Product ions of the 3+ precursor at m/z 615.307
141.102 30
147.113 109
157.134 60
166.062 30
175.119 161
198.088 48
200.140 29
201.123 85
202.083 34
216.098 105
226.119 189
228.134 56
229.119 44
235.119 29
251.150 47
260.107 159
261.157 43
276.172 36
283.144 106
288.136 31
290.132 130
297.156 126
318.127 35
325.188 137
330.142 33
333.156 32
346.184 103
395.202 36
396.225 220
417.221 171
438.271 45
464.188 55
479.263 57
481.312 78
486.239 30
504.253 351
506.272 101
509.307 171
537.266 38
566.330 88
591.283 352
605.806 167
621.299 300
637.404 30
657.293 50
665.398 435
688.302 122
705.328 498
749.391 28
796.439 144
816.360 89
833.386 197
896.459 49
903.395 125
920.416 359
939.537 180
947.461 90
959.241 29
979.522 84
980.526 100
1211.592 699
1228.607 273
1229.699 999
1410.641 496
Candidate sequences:
* APQVIGVMQSQNSSAGNR (99%)
Elemental formula: C74H126N26O27S
Cleavages seen: 14 of 17
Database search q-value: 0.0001
Neutral mass: 1842.899 Da
What each peak is:
141.102 30 a2
147.113 109 ?
157.134 60 ?
166.062 30 ?
175.119 161 y1
198.088 48 internal QS-18
200.140 29 internal QV-28
201.123 85 ?
202.083 34 internal NS
216.098 105 internal QS
226.119 189 internal PQ
228.134 56 internal QV
229.119 44 ?
235.119 29 ?
251.150 47 ?
260.107 159 internal MQ
261.157 43 ?
276.172 36 ?
283.144 106 ?
288.136 31 internal GVM
290.132 130 ?
297.156 126 b3
318.127 35 ?
325.188 137 internal PQV
330.142 33 internal SQN
333.156 32 ?
346.184 103 y3
395.202 36 ?
396.225 220 b4
417.221 171 y4
438.271 45 internal PQVI
464.188 55 ?
479.263 57 ?
481.312 78 a5
486.239 30 y5-18
504.253 351 y5
506.272 101 ?
509.307 171 b5
537.266 38 ?
566.330 88 b6
591.283 352 y6
605.806 167 ?
621.299 300 ?
637.404 30 a7
657.293 50 ?
665.398 435 b7
688.302 122 y7-17
705.328 498 y7
749.391 28 ?
796.439 144 b8
816.360 89 y8-17
833.386 197 y8
896.459 49 ?
903.395 125 y9-17
920.416 359 y9
939.537 180 ?
947.461 90 ?
959.241 29 ?
979.522 84 ?
980.526 100 ?
1211.592 699 ?
1228.607 273 ?
1229.699 999 ?
1410.641 496 ?

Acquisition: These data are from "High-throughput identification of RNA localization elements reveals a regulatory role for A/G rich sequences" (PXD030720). The sample originates from Mus musculus. Sample conditions: material: RNA pull-down eluate from differentiated neuronal cell lysate; extract: desthiobiotinylated RNA affinity purification. The digest was prepared with trypsin. Note that the instrument was Q Exactive HF. Multiply charged fragments may be listed at their singly charged m/z, since the data were charge-deconvoluted.